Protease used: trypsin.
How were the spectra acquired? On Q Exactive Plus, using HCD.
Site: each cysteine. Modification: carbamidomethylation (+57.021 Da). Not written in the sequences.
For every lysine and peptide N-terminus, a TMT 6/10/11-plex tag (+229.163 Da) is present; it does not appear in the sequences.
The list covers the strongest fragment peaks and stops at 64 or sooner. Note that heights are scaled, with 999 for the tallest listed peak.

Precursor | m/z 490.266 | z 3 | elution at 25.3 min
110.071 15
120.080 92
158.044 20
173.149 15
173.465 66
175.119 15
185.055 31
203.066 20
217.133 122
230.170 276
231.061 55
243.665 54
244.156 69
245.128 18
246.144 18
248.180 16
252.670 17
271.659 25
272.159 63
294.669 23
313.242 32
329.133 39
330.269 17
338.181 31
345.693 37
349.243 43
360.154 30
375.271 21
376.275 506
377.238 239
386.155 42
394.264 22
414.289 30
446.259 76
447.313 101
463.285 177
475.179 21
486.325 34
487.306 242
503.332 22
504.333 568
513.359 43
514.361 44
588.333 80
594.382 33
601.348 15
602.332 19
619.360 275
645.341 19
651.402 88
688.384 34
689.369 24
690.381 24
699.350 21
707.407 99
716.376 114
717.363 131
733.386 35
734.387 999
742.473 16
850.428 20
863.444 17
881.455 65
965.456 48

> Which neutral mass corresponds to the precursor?
The value is 1467.776 Da, the product of (m/z − 1.00728) and 3.

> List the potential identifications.
FNPFN[Deamidated]DQK 0.99

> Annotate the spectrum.
* 734.387 = y4
* 504.333 = y2
* 376.275 = y1
* 230.170 = whole tag
* 619.360 = y3
* 487.306 = y2-17
* 377.238 = b1
* 463.285 = a2
* 717.363 = y4-17
* 217.133 = PF-28 internal
* 716.376 = y4-18
* 120.080 = Imm-F
* 588.333 = b3
* 244.156 = y2-17(2+)
* 881.455 = y5
* 231.061 = N[Deamidated]D internal
* 965.456 = b6
* 349.243 = a1
* 486.325 = y2-18
* 360.154 = PFN[Deamidated] internal
* 475.179 = PFN[Deamidated]D internal
* 203.066 = N[Deamidated]D-28 internal
* 850.428 = b5
* 602.332 = y3-17
* 245.128 = PF internal
* 252.670 = y2(2+)
* 863.444 = y5-18
* 601.348 = y3-18

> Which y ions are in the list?
y1, y2, y3, y4 and y5.

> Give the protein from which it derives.
alpha-amylase (CTHT_0020660, G0S3D9, Chaetomium thermophilum), residues 160 to 167.

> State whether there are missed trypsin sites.
It has none.